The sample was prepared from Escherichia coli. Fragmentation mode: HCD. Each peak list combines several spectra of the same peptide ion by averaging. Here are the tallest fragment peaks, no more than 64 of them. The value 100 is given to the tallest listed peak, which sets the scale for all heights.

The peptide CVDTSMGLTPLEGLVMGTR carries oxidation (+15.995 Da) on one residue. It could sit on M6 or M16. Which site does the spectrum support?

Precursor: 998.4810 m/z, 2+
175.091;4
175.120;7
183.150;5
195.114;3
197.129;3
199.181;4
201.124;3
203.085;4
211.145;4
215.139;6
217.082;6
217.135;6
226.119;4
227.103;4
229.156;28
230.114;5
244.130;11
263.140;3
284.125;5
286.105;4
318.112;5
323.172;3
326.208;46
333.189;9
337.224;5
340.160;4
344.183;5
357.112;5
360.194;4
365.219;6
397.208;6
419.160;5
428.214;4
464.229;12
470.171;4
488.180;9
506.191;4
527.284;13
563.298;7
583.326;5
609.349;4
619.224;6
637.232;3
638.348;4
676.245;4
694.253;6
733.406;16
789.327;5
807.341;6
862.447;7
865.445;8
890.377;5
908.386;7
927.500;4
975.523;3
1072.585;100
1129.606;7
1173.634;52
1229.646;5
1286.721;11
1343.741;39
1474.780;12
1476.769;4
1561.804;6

Evidence: y(10) at 1072.585, y(11) at 1173.634 and y(13) at 1343.741. Fits M6. Does not fit M16. Localized to M6: CVDTSM(ox)GLTPLEGLVMGTR.

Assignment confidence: 0.99
Matched peaks: {"a(2)": 175.09, "y(1)": 175.12, "internal PL-28": 183.15, "internal LT-18": 197.13, "b(2)": 203.09, "internal PL": 211.15, "internal LT": 215.14, "internal DT": 217.08, "b(3)": 318.11, "y(3)": 333.19, "internal PLEG": 397.21, "b(4)": 419.16, "y(4)": 464.23, "b(5)-18": 488.18, "b(5)": 506.19, "y(5)": 563.30, "y(7)": 733.41, "y(8)": 862.45, "y(9)": 975.52, "y(10)": 1072.59, "y(11)": 1173.63, "y(12)": 1286.72, "y(13)": 1343.74}